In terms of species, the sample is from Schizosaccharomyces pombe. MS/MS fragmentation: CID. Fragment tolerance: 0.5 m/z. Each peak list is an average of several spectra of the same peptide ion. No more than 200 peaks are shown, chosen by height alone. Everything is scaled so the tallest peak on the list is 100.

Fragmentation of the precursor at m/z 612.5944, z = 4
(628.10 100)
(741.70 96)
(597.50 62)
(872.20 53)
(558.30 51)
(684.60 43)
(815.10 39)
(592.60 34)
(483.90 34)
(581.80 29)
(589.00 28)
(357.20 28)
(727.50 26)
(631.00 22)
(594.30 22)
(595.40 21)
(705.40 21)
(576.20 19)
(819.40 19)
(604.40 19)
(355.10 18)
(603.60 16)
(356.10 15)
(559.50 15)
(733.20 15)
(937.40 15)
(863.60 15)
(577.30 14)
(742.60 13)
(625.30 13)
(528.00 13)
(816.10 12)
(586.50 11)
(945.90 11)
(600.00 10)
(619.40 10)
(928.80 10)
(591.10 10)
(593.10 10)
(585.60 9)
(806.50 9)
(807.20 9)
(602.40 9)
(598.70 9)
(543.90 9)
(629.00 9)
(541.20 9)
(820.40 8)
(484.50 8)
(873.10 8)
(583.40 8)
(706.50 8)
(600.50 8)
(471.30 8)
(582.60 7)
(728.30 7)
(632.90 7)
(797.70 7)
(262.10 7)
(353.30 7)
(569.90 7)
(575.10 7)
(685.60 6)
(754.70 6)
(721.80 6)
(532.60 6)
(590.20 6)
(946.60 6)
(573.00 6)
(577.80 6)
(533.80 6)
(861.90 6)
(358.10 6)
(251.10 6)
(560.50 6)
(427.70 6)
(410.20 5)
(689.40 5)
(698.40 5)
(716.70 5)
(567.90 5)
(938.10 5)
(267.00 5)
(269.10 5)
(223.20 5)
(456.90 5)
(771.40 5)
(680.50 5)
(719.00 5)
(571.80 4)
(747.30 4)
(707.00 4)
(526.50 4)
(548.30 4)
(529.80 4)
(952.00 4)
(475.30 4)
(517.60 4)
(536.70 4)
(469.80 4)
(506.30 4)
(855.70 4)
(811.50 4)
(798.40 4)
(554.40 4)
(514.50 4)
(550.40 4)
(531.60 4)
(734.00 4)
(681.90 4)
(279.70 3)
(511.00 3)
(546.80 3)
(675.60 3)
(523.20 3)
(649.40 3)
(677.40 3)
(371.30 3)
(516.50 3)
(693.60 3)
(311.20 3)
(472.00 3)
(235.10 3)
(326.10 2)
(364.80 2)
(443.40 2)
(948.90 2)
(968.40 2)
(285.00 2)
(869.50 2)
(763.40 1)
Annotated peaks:
y9²⁺	528.00
y10²⁺ +E	592.60
y11²⁺ +A	628.10
y12²⁺ +L	684.60
y13²⁺ +N	741.70
y14²⁺ +F	815.10
y14³⁺	543.90
y15²⁺ +N	872.20
y15³⁺	581.80
y16²⁺ +F	945.90
y16³⁺	631.00
b2 +HL	251.10
b5 +PPL	558.30
b6 +F	705.40
b7 +N	819.40
b8²⁺ +F	483.90
b10²⁺ +NL	597.50
y3-NH3	357.20
y3-NH3 isotope	358.10
b6 isotope	706.50
b7 isotope	820.40
Leading candidate: HLPPLFNFNLAELSIRPNLNK
Estimated confidence: 0.99
Not ruled out: none close
Modifications: none
Bond coverage: 9 of 20
Source protein: Protein kinase gsk31 (gsk31, Q9URT9)
Protein positions: 331-351
Taxon: Schizosaccharomyces pombe